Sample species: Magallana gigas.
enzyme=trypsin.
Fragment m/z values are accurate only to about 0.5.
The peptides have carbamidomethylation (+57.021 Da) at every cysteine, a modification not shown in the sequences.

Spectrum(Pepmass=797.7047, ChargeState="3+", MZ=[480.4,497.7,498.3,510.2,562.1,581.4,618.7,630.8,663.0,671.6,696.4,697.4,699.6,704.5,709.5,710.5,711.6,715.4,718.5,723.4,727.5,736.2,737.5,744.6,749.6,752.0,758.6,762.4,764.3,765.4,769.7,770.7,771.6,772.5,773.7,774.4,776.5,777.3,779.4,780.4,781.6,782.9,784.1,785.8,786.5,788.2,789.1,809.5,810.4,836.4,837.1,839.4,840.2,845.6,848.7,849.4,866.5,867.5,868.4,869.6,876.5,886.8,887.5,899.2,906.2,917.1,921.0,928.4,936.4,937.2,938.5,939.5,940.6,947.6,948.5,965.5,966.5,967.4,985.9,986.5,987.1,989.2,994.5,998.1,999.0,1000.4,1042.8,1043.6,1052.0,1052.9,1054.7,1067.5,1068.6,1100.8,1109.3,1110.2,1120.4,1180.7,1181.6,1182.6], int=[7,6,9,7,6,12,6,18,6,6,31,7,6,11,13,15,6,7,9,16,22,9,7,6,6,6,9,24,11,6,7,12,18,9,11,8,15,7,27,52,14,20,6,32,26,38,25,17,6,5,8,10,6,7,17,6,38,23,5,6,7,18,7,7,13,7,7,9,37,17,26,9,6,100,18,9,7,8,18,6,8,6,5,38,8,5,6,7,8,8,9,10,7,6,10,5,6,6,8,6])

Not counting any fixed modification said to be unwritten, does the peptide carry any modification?
None.

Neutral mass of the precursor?
2390.092 Da; that is (m/z − 1.00728) times 3.

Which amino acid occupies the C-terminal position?
Arginine, R.

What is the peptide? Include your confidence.
1) GPELTPGKDVQSDEEIDEYNR | 99%

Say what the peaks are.
y16^2 = 947.6; b8 = 780.4; y17^2 = 998.1; y5 = 696.4; y7 = 938.5; b8-H2O = 762.4; b14^2 = 727.5; y6 = 809.5; b16^2 = 848.7; b8 iso1 = 781.6; b17^2 = 906.2; y4 = 581.4; y8 = 1067.5; b20^2 = 1109.3; b5 = 498.3; y7 iso1 = 939.5; y18^2 = 1054.7; b14-H2O^2 = 718.5; b19^2 = 1052.0; y8 iso1 = 1068.6; y5 iso1 = 697.4; y6 iso1 = 810.4; b10 = 994.5

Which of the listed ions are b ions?
b5, b8, b10, b14, b16, b17, b19 and b20.

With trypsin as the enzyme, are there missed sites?
Total missed: 1 (after K8).